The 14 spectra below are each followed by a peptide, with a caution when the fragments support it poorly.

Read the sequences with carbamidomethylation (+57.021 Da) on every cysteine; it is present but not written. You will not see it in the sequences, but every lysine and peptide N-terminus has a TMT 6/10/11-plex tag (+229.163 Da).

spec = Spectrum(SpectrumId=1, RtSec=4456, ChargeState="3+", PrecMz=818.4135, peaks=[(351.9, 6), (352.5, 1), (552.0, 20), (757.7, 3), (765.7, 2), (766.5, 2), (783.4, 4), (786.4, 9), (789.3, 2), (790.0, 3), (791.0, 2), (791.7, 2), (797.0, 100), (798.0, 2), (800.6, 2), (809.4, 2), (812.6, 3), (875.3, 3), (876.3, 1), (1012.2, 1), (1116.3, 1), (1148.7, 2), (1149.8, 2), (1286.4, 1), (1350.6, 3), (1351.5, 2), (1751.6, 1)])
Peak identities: no assignments
Best hit: no reliable match

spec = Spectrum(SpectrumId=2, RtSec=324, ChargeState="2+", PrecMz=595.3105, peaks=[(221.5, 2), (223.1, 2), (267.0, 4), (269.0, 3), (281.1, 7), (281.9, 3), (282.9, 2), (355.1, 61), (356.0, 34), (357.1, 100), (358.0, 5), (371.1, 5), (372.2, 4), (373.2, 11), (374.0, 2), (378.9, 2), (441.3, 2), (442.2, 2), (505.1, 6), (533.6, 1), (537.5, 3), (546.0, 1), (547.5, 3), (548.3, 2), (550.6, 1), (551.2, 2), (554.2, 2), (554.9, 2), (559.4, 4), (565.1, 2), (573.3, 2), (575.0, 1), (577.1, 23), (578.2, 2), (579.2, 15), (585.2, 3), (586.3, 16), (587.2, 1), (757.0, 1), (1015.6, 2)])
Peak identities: no assignments
Best hit: unassigned

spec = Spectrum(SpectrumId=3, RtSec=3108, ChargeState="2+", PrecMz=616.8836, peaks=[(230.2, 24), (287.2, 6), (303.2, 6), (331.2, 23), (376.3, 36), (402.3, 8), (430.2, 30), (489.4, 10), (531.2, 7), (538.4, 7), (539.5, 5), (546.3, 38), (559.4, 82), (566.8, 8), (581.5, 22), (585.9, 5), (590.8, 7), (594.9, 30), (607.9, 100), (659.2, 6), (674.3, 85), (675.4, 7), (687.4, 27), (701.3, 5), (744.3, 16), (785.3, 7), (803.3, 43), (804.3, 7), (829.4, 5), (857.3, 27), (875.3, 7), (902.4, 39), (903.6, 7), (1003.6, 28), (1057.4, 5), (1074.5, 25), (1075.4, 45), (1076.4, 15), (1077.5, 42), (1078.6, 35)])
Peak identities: 607.9 prec-H2O++, 674.3 y5, 559.4 b3, 803.3 y6, 902.4 y7, 546.3 y3, 376.3 y1, 430.2 b2, 857.3 b7, 687.4 b5, 331.2 b1, 744.3 b6, 489.4 y2, 785.3 y6-H2O, 675.4 y5 M+1, 804.3 y6 M+1, 531.2 a3, 903.6 y7 M+1, 303.2 a1, 659.2 a5, 829.4 a7
Best hit: TVEGAGLK, probability 85%
Elemental formula: C49[13C]8H99N11[15N]2O16
Explained intensity: 65%
Cleavages seen: 6 of 7
Taxon: Mus musculus

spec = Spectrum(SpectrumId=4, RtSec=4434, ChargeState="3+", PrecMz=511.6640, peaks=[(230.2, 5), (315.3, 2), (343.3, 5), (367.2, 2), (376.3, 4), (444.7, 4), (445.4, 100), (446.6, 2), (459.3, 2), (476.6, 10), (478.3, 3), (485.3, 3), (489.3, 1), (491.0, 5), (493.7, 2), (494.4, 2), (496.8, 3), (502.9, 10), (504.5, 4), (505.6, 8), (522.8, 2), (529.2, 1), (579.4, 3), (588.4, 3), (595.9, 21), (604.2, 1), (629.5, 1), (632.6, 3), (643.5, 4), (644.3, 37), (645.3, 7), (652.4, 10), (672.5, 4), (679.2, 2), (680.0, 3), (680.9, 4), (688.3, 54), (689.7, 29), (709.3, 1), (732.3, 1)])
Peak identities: 445.4 y4++, 644.3 b3, 595.9 y6++, 502.9 y5++, 645.3 b3 M+1, 343.3 b1, 376.3 y1, 579.4 b6++, 315.3 a1
Best hit: IWDGVKK, probability 80%

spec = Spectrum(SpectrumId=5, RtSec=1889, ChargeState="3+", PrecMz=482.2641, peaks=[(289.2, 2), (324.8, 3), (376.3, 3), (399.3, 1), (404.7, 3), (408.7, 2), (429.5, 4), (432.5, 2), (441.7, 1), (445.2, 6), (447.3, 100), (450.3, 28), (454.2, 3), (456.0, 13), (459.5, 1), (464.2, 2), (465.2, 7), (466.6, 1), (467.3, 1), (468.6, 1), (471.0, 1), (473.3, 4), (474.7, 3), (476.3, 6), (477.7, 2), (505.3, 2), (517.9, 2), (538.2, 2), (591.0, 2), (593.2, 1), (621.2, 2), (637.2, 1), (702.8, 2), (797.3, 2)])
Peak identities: no assignments
Best hit: no reliable match

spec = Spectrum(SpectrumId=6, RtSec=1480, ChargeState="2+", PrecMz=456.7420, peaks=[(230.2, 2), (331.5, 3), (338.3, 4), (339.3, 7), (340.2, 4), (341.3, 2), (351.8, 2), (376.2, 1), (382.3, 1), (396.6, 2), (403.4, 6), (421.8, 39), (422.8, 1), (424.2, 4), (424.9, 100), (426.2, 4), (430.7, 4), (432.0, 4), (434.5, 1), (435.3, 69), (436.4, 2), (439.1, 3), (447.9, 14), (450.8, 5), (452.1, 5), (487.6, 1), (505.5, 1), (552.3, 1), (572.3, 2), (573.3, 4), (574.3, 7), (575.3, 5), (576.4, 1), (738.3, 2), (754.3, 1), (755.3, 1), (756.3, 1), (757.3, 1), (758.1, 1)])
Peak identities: no assignments
Best hit: no confident match

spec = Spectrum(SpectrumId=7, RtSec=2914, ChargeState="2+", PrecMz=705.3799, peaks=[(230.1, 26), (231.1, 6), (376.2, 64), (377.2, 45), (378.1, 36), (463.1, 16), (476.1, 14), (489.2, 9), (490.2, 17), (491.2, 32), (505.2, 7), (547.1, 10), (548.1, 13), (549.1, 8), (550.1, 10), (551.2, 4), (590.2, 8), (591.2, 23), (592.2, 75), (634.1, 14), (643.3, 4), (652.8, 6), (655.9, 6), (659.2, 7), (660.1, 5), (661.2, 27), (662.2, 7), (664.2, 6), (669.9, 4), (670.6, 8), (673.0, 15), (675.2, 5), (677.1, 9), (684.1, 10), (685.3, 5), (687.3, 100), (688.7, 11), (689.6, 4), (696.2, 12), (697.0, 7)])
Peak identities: no assignments
Best hit: unknown

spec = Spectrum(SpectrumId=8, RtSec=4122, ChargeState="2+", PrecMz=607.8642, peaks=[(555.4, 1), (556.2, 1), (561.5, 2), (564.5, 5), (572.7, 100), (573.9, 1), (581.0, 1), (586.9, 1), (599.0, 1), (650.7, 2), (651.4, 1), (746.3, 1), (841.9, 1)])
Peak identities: no assignments
Best hit: no reliable match

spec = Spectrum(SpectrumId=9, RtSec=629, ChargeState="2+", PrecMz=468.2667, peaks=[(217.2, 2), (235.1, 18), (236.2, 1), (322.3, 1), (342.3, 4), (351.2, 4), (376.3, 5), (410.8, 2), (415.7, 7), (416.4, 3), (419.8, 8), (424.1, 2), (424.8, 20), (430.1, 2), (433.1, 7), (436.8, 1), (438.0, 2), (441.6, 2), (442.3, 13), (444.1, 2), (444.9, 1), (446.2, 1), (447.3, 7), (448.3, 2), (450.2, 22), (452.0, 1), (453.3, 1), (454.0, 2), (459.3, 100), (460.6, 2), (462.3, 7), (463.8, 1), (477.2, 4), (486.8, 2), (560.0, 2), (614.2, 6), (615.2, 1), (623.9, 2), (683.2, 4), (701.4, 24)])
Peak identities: no assignments
Best hit: unidentified

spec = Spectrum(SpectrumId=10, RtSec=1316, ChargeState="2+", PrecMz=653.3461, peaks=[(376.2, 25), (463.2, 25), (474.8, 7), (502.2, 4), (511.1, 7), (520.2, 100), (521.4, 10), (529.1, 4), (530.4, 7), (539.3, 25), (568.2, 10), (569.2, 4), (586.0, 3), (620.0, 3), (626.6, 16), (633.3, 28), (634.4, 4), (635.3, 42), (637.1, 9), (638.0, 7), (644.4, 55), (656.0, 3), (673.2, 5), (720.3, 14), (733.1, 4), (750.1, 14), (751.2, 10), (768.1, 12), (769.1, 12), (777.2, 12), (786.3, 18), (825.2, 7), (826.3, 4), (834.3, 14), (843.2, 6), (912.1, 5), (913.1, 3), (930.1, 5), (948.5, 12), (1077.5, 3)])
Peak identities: 520.2 y3, 644.4 prec-H2O++, 463.2 y2, 376.2 y1, 786.3 b4, 834.3 y5, 521.4 y3 M+1, 843.2 b5, 502.2 y3-H2O
Best hit: IES(ph)FGSK, probability 35%

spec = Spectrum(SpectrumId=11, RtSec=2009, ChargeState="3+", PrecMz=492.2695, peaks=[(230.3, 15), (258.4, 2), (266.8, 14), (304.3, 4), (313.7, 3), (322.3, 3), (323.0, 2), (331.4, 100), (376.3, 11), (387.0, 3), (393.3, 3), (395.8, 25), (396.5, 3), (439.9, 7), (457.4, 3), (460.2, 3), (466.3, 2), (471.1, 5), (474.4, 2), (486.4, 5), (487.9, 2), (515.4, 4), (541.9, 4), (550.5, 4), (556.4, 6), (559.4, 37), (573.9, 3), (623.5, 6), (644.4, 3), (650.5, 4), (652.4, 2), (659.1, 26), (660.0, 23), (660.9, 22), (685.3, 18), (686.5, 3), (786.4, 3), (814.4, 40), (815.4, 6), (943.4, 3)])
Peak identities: 331.4 y3++, 814.4 b4, 395.8 y4++, 685.3 b3, 266.8 y2++, 376.3 y1, 556.4 b2, 815.4 b4 M+1, 486.4 prec-H2O+++, 550.5 b6++, 515.4 y2-NH3, 686.5 b3 M+1, 460.2 y5++, 644.4 y3-NH3, 393.3 b1, 943.4 b5
Best hit: YYEEERK, probability 95%
Elemental formula: C61[13C]8H105N13[15N]2O20
Explained intensity: 57%
Cleavages seen: 6 of 6
Taxon: Mus musculus

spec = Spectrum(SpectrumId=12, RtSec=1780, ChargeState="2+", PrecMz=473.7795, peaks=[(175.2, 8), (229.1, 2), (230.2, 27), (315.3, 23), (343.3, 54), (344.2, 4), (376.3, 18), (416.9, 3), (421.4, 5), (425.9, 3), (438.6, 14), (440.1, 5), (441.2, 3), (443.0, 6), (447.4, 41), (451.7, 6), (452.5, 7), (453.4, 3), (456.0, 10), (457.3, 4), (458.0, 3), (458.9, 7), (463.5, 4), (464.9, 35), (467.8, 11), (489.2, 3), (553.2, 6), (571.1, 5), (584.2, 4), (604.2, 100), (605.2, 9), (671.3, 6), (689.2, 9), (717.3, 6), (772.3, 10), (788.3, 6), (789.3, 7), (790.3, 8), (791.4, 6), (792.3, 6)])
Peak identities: 604.2 y6, 343.3 b1, 464.9 prec-H2O++, 315.3 a1, 772.3 b6, 605.2 y6 M+1, 175.2 y1, 671.3 b5, 440.1 b2, 584.2 b4, 489.2 y5-H2O
Best hit: IPGSSTR, probability 50%

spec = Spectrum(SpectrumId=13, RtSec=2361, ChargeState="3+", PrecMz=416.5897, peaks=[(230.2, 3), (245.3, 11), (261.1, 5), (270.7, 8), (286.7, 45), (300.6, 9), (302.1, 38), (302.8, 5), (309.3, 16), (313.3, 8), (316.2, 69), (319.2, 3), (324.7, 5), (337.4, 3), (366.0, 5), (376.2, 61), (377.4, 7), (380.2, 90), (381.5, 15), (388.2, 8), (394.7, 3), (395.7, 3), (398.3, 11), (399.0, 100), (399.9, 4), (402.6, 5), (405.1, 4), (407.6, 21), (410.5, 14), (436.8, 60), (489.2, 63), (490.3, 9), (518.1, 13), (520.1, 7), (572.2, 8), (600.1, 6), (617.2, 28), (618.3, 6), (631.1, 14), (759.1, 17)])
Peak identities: 380.2 b5++, 316.2 b4++, 489.2 y2, 376.2 y1, 436.8 b6++, 617.2 y3, 759.1 b5, 309.3 y3++, 410.5 prec-H2O+++, 631.1 b4, 245.3 y2++, 490.3 y2 M+1, 377.4 y1 M+1, 618.3 y3 M+1
Best hit: MAQAQLK, probability 40%

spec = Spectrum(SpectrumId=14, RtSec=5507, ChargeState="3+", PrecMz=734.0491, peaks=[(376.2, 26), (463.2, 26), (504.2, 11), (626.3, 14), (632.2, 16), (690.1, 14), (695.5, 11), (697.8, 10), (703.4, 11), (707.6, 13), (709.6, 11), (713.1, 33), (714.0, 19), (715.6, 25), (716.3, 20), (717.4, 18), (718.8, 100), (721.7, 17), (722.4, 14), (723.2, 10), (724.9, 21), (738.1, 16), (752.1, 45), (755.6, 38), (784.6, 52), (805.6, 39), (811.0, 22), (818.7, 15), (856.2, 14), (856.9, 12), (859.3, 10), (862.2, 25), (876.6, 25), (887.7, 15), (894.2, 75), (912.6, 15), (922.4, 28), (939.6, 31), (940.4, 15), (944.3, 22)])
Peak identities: no assignments
Best hit: no peptide assigned

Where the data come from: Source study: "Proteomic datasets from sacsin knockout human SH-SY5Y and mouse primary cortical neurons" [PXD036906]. The sample analysed here came from Mus musculus. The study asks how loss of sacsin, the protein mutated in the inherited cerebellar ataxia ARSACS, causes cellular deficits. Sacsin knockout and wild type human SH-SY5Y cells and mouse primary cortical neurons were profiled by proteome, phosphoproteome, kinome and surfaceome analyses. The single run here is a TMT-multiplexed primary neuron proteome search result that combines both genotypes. Lysates acetone precipitated, reduced, alkylated, trypsin digested, TMT labelled and mixed, high pH reversed-phase fractionated into 24 concatenated fractions; nanoLC C18 on Orbitrap Fusion Lumos in SPS-MS3 mode. Digestion: trypsin. Note that fragmentation was by CID. Fragment m/z values are accurate only to about 0.5.